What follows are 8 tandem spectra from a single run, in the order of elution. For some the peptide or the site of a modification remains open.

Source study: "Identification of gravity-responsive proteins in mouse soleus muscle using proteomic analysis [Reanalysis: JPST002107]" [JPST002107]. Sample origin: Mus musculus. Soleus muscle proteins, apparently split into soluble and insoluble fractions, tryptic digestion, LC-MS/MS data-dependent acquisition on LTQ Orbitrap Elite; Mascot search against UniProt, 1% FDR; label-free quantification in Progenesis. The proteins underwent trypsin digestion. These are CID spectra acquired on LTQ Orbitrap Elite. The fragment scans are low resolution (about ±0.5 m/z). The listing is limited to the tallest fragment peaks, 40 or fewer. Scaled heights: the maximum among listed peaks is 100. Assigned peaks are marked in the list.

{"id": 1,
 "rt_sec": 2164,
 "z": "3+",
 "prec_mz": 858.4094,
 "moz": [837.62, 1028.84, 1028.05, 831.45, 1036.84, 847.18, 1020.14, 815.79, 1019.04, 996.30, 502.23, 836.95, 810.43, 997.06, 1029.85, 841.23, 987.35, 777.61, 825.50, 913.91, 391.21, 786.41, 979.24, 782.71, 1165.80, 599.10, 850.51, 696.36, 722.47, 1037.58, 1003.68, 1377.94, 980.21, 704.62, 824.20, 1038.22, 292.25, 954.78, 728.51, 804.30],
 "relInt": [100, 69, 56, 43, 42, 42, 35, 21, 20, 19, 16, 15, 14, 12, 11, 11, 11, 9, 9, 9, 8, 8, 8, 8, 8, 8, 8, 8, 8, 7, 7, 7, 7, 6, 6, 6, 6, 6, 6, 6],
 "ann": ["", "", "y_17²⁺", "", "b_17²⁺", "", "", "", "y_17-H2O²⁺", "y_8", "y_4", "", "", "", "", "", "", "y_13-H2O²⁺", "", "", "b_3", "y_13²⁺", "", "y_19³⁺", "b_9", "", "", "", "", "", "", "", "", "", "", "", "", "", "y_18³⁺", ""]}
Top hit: LNYKPQEEYPDLSKHNN[+0.9840]HM[+15.9949]AK
Match probability: 0.70
Not ruled out: LNYKPQEEYPDLSKHN[+0.9840]NHM[+15.9949]AK 0.15
Protein's organism: Mus musculus

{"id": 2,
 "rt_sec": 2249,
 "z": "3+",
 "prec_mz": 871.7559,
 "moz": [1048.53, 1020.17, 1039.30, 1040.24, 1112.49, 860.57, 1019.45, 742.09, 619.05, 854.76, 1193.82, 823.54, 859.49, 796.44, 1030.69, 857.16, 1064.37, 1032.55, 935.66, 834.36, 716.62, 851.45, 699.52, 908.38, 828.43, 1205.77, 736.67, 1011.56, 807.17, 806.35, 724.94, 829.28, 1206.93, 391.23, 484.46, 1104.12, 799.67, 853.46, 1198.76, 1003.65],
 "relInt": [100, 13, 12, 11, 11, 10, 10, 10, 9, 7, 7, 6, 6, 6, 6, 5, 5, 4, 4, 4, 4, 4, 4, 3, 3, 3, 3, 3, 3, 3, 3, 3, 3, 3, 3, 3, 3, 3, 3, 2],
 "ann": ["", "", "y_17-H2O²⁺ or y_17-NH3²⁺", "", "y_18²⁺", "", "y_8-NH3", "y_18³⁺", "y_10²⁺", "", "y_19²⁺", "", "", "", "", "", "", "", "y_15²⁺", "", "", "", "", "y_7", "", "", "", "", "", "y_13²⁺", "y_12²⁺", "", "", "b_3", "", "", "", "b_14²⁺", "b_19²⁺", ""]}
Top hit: LNYKPQEEYPDLSKH[+57.0215]NNHMAK
Match probability: 0.10
Not ruled out: LNYKPQEEYPDLSK[+57.0215]HNNHMAK 0.10; LNYKPQEEYPDLSKHNNH[+57.0215]MAK 0.10

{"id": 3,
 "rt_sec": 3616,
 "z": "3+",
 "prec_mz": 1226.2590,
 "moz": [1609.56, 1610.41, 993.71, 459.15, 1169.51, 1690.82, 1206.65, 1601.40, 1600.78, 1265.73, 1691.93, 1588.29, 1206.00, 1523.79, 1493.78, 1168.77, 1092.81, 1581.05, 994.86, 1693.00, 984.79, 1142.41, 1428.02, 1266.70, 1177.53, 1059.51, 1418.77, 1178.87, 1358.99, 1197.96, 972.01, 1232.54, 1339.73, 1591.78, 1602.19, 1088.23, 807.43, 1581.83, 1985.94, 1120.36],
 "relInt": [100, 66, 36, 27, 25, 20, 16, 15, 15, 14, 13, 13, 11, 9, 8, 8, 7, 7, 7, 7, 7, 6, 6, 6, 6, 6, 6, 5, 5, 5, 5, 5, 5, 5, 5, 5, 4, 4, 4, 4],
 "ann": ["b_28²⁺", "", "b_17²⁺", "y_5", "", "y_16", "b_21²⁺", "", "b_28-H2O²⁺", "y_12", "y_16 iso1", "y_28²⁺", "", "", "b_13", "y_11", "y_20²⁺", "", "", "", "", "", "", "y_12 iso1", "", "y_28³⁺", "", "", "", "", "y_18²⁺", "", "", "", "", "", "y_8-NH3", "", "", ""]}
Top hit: GDNQSPIELHTK[+58.0055]DIKHDPSLQPWSASYDPGSAK
Match probability: 0.20
Not ruled out: GDNQSPIELHTKDIK[+58.0055]HDPSLQPWSASYDPGSAK 0.15

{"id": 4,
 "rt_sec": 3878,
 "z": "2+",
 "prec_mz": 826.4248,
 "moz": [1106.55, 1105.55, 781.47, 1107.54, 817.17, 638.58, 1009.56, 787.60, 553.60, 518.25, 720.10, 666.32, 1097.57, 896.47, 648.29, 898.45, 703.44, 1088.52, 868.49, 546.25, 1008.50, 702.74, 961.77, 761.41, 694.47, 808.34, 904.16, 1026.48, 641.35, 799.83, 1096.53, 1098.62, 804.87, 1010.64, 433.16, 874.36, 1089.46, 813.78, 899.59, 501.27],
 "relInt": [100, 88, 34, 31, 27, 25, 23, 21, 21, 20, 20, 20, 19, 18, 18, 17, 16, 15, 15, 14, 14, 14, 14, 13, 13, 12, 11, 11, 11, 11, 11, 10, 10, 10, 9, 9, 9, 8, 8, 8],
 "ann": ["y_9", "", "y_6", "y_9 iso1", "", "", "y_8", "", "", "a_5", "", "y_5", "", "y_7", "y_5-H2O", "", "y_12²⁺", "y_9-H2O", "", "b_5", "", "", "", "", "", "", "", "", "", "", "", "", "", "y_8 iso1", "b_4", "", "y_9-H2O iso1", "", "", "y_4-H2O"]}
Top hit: FVEGLPIN[+0.9840]DFSREK
Match probability: 0.40
Not ruled out: none found

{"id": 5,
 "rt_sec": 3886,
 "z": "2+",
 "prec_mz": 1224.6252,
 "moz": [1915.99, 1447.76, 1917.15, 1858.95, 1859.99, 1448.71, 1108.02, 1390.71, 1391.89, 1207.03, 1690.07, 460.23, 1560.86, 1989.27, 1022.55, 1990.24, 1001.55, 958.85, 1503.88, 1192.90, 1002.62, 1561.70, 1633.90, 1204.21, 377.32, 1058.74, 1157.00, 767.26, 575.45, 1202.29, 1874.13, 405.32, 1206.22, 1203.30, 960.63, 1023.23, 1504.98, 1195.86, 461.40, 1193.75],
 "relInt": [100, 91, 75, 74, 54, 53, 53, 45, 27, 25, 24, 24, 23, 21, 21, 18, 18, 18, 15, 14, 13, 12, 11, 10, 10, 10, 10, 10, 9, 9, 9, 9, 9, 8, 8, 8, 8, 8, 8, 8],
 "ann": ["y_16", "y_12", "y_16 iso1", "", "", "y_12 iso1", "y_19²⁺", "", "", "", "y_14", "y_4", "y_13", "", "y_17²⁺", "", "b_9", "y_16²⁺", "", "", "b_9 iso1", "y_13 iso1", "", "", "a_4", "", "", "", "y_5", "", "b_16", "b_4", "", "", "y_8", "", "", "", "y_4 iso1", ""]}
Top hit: YAGLKPEELPTC[+57.0215]ESLK[+57.0215]DTIAR
Match probability: 0.30
Not ruled out: none found

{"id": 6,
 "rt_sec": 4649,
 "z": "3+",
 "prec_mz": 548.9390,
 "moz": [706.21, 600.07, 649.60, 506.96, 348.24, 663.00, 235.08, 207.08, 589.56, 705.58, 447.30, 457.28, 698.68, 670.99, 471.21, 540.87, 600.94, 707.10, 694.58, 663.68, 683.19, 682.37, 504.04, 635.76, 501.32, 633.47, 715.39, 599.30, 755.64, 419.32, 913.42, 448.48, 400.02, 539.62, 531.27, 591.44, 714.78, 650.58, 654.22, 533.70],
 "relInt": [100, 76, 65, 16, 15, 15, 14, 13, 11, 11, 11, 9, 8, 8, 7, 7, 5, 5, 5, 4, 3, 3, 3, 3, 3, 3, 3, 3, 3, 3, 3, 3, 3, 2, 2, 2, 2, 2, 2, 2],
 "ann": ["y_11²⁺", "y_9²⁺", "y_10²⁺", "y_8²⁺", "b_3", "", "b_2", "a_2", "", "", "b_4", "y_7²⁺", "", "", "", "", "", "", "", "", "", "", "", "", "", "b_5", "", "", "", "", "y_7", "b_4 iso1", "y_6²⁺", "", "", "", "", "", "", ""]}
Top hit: SFLVWVN[+0.9840]EEDHLR
Match probability: 0.90
Not ruled out: none found
Protein's organism: Mus musculus

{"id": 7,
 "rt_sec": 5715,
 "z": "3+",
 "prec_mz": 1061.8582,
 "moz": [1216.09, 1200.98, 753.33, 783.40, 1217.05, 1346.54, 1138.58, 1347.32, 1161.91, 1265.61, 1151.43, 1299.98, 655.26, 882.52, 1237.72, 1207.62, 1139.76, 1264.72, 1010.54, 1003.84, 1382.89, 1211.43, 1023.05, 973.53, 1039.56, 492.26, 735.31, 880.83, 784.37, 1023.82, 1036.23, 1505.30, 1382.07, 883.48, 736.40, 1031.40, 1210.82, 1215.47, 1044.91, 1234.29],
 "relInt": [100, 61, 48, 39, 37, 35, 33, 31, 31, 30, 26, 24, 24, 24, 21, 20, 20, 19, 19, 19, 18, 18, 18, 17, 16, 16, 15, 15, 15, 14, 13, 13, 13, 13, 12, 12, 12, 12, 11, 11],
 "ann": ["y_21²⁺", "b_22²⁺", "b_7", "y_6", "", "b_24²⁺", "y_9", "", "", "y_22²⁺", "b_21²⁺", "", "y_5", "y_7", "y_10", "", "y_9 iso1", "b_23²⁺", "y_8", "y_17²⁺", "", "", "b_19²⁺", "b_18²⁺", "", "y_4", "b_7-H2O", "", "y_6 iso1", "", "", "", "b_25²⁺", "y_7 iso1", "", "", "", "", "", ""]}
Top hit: THTQDAVPLTLGQEFSGYVQQVQYAM[+15.9949]VR at M+1
Match probability: 0.70
Not ruled out: THTQDAVPLTLGQ[+0.9840]EFSGYVQQVQYAM[+15.9949]VR 0.10; THTQDAVPLTLGQEFSGYVQ[+0.9840]QVQYAM[+15.9949]VR 0.05
Protein's organism: Mus musculus

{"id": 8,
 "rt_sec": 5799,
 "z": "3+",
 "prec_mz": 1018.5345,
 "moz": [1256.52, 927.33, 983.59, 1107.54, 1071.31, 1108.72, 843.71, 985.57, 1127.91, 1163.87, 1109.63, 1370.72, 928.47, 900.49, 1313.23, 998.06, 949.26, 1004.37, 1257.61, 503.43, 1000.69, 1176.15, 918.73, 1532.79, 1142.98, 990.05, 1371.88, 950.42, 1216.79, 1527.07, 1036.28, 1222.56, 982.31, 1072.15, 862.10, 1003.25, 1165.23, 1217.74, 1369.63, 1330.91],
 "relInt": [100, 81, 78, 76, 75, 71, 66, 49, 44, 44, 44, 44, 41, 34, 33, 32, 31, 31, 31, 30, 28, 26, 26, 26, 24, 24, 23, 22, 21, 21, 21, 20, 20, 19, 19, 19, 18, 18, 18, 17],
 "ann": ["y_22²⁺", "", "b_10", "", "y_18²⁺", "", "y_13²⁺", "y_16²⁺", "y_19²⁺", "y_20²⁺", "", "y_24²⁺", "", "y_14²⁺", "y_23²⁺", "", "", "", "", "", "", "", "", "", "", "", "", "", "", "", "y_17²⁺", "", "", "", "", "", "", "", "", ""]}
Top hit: EIADLGEALATAVIPQ[+0.9840]WQKDEQRETLK
Match probability: 0.30
Not ruled out: EIADLGEALATAVIPQWQ[+0.9840]KDEQRETLK 0.25; EIADLGEALATAVIPQWQKDEQ[+0.9840]RETLK 0.25
Protein's organism: Mus musculus